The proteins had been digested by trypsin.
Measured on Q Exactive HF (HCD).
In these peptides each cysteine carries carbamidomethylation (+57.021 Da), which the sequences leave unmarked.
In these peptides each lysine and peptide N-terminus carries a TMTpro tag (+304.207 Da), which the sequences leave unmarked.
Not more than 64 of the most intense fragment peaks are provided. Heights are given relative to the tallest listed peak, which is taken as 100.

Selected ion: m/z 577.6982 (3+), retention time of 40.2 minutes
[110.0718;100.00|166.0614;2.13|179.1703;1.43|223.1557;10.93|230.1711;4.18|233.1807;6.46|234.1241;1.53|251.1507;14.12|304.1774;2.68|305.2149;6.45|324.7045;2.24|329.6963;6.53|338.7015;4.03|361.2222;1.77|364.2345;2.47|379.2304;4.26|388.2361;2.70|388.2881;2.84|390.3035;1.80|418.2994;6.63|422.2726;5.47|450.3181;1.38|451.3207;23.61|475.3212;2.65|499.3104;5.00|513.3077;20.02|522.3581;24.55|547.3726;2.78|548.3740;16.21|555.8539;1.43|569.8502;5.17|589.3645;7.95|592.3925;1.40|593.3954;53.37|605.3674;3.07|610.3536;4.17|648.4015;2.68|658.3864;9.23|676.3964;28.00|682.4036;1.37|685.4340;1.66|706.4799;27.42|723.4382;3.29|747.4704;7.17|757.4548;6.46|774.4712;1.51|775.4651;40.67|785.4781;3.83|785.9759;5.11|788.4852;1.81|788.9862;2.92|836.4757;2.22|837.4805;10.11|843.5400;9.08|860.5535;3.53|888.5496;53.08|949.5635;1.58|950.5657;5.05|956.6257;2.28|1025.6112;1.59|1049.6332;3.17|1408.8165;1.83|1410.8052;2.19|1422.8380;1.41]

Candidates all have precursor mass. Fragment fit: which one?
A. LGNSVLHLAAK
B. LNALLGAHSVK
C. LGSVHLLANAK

Choice A, LGNSVLHLAAK.

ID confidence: very strong, 99%
Peak identities: y1 at 451.3207; y2 at 522.3581; y3 at 593.3954; y4 at 706.4799; y5 at 843.5400; y5++ at 422.2726; y6 at 956.6257; b1 at 418.2994; b2 at 475.3212; b3 at 589.3645; b4 at 676.3964; b5 at 775.4651; b6 at 888.5496; b7 at 1025.6112; b7++ at 513.3077; b8++ at 569.8502; b9++ at 605.3674; b4-H2O at 658.3864; b5-H2O at 757.4548; a1 at 390.3035; a4 at 648.4015; a5 at 747.4704; a6 at 860.5535; internal LH-CO at 223.1557; internal LH at 251.1507; internal LHL at 364.2345; imm. H at 110.0718; whole tag at 305.2149